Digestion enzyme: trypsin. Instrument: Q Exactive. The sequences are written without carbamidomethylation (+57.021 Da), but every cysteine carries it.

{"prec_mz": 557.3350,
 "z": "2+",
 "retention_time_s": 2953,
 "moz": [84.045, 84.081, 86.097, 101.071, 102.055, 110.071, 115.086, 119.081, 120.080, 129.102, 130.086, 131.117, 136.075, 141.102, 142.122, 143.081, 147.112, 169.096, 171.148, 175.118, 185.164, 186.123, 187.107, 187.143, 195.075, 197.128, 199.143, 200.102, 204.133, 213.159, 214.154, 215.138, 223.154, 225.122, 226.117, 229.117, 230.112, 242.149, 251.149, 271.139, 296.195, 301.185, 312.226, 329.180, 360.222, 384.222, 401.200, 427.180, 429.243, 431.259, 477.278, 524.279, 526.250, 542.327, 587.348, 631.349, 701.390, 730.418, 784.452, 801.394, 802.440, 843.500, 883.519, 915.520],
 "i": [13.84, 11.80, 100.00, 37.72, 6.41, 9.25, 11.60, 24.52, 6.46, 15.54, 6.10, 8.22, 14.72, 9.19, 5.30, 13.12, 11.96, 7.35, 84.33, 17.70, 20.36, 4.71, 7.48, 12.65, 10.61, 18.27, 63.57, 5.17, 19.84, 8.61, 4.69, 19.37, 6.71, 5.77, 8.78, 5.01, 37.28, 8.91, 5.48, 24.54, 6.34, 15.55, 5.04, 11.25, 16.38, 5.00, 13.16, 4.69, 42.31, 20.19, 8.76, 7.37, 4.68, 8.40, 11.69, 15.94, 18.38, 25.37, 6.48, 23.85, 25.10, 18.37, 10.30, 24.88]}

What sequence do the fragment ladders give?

The precursor, m/z 557.3350 with charge state 2+, has neutral mass 1112.655 Da.

y ions read from the C-terminal end; the starting point is water plus a proton (19.018):
y1 147.112: +128.094 = K
y2 204.133: +57.021 = G
y? 360.222: +156.089 = a gap that could be R, or G + V
y? 431.259: +71.037 = A
y? 587.348: +156.089 = a gap that could be R, or G + V
y? 701.390: +114.042 = N
y? 802.440: +101.050 = T
y? 915.520: +113.080 = L/I
Subtracting the last y ion from MH+: 198.14 = possibly V + V

With a proton (1.007) as the starting point, the b ladder from the N-terminus reads:
b2 199.143: +198.136 = possibly V + V
b3 312.226: +113.083 = L/I

Together the steps give [198.136]LTN[156.089]A[156.089]GK, with each open stretch written as its mass. I and L are not distinguished.

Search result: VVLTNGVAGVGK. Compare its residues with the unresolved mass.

- VV: calculated 198.137, observed 198.136
- GV: calculated 156.090, observed 156.089
- GV: calculated 156.090, observed 156.089
Calculated mass 1112.655 Da; observed 1112.655 Da.

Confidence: 0.99
Labelled peaks: {"147.112": "y1 +K", "204.133": "y2 +G", "360.222": "y4 +GV", "431.259": "y5 +A", "587.348": "y7 +GV", "701.390": "y8 +N", "802.440": "y9 +T", "915.520": "y10 +L", "199.143": "b2 +VV", "312.226": "b3 +L", "129.102": "y1-H2O", "130.086": "y1-NH3", "186.123": "y2-H2O", "187.107": "y2-NH3", "171.148": "a2", "271.139": "int(NGV)", "84.081": "immonium K-NH3", "86.097": "immonium L/I"}
Probably mixed in: LQSLQLQPGK (2+), giving b2 242.149, y3 301.185, b3 329.180, y4 429.243, y5 542.327